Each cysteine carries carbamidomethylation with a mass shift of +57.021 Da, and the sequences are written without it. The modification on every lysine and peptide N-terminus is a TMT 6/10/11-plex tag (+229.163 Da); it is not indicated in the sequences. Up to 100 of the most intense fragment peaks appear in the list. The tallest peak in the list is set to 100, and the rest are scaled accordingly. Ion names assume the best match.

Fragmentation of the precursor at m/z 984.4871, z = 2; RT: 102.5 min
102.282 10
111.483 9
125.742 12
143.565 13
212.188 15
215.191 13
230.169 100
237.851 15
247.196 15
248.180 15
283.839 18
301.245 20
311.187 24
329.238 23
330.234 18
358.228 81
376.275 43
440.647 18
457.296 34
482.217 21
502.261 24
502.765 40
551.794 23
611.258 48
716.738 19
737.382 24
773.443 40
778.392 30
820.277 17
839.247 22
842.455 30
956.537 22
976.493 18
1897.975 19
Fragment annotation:
mz,ion
482.217,y3 +FCR
611.258,y4 +E
358.228,b1 +Q
457.296,b2 +V
842.455,b6
330.234,a1
230.169,whole tag
Best candidate: QVQGAEISSIDEFCR
Estimated probability: 0.90
Modifications: only the fixed ones | Formula: C80[13C]4H135N22[15N]O29S | Calculated mass: 1966.9621 Da | Precursor mass error: -1.3 ppm | Protein match: Vacuolar protein sorting-associated protein 28 homolog (TCP11L2, A0ABI7VT40) | Taxon: Felis catus | Residues the ladder does not order: Q3-E6, I7-D11, F13-R15

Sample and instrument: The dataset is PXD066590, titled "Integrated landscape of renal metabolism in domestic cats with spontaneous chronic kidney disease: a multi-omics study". Organism of origin: Felis catus. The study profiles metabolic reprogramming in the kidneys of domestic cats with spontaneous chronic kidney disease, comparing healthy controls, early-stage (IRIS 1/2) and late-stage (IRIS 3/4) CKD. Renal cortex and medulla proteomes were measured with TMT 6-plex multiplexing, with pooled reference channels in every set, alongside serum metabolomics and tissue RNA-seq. Recorded for this sample: material: kidney cortex. Digestion of the proteins employed trypsin. The data come from Orbitrap Fusion Lumos.